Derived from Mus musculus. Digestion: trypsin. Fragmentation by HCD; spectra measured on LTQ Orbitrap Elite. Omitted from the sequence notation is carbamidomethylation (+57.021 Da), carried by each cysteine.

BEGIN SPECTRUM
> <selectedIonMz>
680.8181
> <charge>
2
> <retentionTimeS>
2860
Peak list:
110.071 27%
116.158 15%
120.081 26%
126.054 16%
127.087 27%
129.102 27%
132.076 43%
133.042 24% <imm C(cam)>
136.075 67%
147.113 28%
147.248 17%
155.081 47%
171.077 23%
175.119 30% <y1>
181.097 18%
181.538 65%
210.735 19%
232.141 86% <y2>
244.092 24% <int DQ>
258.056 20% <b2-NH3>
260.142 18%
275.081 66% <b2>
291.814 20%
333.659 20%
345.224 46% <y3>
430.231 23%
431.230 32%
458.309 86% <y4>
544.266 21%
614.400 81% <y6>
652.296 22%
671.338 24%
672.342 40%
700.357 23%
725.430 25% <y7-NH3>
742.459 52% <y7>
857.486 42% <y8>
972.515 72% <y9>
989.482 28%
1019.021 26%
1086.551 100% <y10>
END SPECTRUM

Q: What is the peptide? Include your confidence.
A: NCNDDQGVLLGR [0.99]